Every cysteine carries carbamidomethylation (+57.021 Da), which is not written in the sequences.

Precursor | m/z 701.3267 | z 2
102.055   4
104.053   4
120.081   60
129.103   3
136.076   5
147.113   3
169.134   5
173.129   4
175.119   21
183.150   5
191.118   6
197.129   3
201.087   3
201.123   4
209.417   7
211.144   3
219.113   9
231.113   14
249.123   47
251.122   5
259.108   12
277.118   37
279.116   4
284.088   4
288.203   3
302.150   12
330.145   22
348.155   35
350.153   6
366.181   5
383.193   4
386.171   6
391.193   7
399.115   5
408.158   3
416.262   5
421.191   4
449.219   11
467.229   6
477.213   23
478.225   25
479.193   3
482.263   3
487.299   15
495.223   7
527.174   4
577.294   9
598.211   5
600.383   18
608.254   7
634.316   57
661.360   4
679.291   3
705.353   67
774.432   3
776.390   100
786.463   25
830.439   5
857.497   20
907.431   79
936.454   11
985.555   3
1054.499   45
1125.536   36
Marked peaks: a1 at 102.055, imm(M) at 104.053, imm(F) at 120.081, y1 at 175.119, int. FA-CO at 191.118, int. FA at 219.113, a2 at 249.123, int. FM-CO at 251.122, b2-H2O at 259.108, b2 at 277.118, int. FM at 279.116, b3-H2O at 330.145, b3 at 348.155, int. AFM at 350.153, int. FAF at 366.181, y3 at 391.193, int. AFMA at 421.191, a4 at 467.229, b4-H2O at 477.213, y4 at 478.225, b4 at 495.223, y5 at 577.294, b5-H2O at 608.254, y6 at 634.316, b6-H2O at 679.291, y7 at 705.353, y8 at 776.390, y9 at 907.431, y10 at 1054.499, y11 at 1125.536
Matches:
1) EFAFMAAGVSSER [confident, 99%]
PTMs: none
Calculated mass: 1400.6395 Da
Precursor mass error: -0.4 ppm
Taxon: Synechocystis sp.
Precursor neutral mass: 1400.639 Da
Order not shown by the fragments: E1-F2, S11-E12

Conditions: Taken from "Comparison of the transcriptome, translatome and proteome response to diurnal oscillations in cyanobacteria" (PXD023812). Taxonomy: Synechocystis sp. PCC 6803 substr. GT-I. Experimental condition: strain: PCC 6803 substrain GT-I; material: cells; medium: BG-11; setting: turbidostat photobioreactor, artificial day-night light regime, 7% CO2. The digestion used trypsin. The peptide ions were fragmented by HCD; the mass spectrometer was Q Exactive HF.